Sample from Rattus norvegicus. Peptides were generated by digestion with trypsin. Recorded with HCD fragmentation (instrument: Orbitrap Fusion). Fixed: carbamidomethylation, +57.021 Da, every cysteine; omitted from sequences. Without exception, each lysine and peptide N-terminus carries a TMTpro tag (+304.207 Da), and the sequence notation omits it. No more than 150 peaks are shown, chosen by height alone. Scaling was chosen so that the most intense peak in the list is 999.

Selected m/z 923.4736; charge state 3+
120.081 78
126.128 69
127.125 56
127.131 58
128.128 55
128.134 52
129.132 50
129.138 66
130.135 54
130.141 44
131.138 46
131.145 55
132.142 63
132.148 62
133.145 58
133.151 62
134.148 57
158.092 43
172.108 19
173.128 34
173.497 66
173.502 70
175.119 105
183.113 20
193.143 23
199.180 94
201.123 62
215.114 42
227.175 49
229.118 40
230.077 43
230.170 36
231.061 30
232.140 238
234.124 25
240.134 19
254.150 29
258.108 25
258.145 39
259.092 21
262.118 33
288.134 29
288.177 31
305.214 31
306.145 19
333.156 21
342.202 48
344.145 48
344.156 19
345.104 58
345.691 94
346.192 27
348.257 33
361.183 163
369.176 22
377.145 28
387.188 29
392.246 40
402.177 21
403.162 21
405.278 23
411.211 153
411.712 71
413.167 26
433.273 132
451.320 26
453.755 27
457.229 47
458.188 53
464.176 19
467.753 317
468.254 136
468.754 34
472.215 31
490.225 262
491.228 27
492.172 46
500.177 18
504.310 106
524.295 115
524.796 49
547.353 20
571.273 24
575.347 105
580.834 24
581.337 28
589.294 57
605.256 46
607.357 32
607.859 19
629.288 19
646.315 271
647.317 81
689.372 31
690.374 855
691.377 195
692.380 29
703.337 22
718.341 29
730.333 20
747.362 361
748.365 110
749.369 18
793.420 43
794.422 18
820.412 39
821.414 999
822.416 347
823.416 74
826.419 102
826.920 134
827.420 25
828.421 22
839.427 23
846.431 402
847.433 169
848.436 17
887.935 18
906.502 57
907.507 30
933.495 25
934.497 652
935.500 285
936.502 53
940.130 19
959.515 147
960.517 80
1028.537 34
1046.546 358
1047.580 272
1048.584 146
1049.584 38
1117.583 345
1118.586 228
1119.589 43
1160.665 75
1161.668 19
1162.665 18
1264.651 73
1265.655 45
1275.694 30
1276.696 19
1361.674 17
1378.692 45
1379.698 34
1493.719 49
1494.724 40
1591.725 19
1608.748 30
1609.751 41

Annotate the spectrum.
b5 821.414, b4 690.374, b6 934.497, y8 846.431, y7 747.362, y10 1046.546, b5 13C 822.416, y11 1117.583, b6 13C 935.500, b7 1047.580, y6 646.315, y4 490.225, y2 232.140, y11 13C 1118.586, b4 13C 691.377, y8 13C 847.433, y3 361.183, y9 959.515, b7 13C 1048.584, b1 433.273, y7 13C 748.365, b2 504.310, y1 175.119, b3 575.347, IL-CO internal 199.180, y6 13C 647.317, y9 13C 960.517, F immonium 120.081, b8 1160.665, b5 13C2 823.416, y12 1264.651, reporter ion 126.128, reporter ion 129.138, reporter ion 132.142, reporter ion 132.148, reporter ion 133.151, SI internal 201.123, reporter ion 127.131, DDN internal 345.104, reporter ion 133.145, y5 589.294, a6 906.502, reporter ion 134.148, reporter ion 127.125, reporter ion 128.128, reporter ion 131.145, reporter ion 130.135, b6 13C2 936.502, LDDN internal 458.188, reporter ion 128.134, reporter ion 129.132, IL internal 227.175, y14 1493.719, LDD internal 344.145, LLD internal 342.202, LLDD internal 457.229, reporter ion 131.138, DDNF internal 492.172, y13 1378.692, y12 13C 1265.655, reporter ion 130.141, y11 13C2 1119.589, DN internal 230.077, a5 793.420, y1-NH3 158.092, y2-NH3 215.114, y15 13C 1609.751, LD internal 229.118, y14 13C 1494.724, VTG internal 258.145, b7 13C2 1049.584, SI-CO internal 173.128, y13 13C 1379.698, y10-H2O 1028.537, NF internal 262.118, cleaved tag 305.214, y4-H2O 472.215, y15 1608.748, a6 13C 907.507, b9 1275.694, DD internal 231.061, b4 13C2 692.380, TGVE internal 387.188, FAS-H2O internal 288.134, DNF internal 377.145, y4 13C 491.228, NF-CO internal 234.124, AAD internal 258.108, a1 405.278, EE internal 259.092, NFA internal 333.156, a3 547.353, y7-NH3 730.333, SI-H2O internal 183.113, y6-NH3 629.288, b9 13C 1276.696, b8 13C 1161.668, FAS internal 306.145, y3-NH3 344.156, y15-NH3 1591.725, VTG-H2O internal 240.134, y7 13C2 749.369, b8 13C2 1162.665, a5 13C 794.422, y13-NH3 1361.674, y8 13C2 848.436

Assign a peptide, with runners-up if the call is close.
QAADMILLDDNFASIVTGVEEGR [99%]

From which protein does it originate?
Sodium/potassium-transporting ATPase subunit alpha-1 (Atp1a1, P06685), residues 744 to 766; the same sequence is also encoded elsewhere (other genes: 4).

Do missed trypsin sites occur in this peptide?
None present.

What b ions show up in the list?
b1, b2, b3, b4, b5, b6, b7, b8 and b9.

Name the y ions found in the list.
y1, y2, y3, y4, y5, y6, y7, y8, y9, y10, y11, y12, y13, y14 and y15.